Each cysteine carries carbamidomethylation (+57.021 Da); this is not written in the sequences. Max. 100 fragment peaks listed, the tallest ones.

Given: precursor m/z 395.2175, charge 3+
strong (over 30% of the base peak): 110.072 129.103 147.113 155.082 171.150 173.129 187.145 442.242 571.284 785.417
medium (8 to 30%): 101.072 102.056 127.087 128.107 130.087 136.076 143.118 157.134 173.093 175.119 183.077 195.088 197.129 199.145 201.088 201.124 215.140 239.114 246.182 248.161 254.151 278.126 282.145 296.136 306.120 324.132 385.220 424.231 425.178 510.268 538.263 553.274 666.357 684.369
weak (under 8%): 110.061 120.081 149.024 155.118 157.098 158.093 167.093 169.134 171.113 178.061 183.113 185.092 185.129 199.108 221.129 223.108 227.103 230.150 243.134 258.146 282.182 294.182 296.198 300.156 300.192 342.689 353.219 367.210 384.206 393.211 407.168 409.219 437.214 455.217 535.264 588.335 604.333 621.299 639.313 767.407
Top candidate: EAVVTLEGHTK
Confidence: 99%
Next best: n/a
Elemental formula: C51H86N14O18
Calculated mass: 1182.6245 Da
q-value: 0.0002
From protein: Coronin (CORO1A, A0A9L0R8Q7)
Location: 122-132
Precursor neutral mass: 1182.631 Da
Order taken from the database: E1-A2
Annotated peaks: 102.06 is a1, 110.07 is imm(H), 129.10 is y1-H2O, 130.09 is y1-NH3, 143.12 is int. AV-CO, 147.11 is y1, 167.09 is int. GH-CO, 171.11 is int. AV, 171.15 is int. VV-CO, 173.09 is a2, 173.13 is int. VT-CO, 183.08 is b2-H2O, 183.11 is int. VT-H2O, 187.15 is int. TL-CO, 195.09 is int. GH, 197.13 is int. TL-H2O, 199.15 is int. VV, 201.09 is b2, 201.12 is int. VT, 215.14 is int. TL, 230.15 is y2-H2O, 239.11 is int. HT, 243.13 is int. LE, 248.16 is y2, 278.13 is int. GHT-H2O, 282.15 is b3-H2O, 282.18 is int. VVT-H2O, 296.14 is int. GHT, 300.16 is b3, 300.19 is int. VVT, 306.12 is int. EGH-H2O, 324.13 is int. EGH, 342.69 is y6++, 367.21 is y3-H2O, 384.21 is y7-H2O++, 385.22 is y3, 393.21 is y7++, 424.23 is y4-H2O, 425.18 is int. EGHT, 437.21 is int. LEGH, 442.24 is y4, 553.27 is y5-H2O, 571.28 is y5, 666.36 is y6-H2O, 684.37 is y6, 767.41 is y7-H2O, 785.42 is y7

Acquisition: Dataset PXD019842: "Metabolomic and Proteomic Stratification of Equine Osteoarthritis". The material is from Equus caballus. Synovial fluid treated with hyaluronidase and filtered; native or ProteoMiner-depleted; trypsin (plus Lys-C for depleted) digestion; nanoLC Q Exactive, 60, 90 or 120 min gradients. Sample details: material: synovial fluid; extract: ProteoMiner depleted. Proteins were cut into peptides with trypsin. Which instrument? Q Exactive.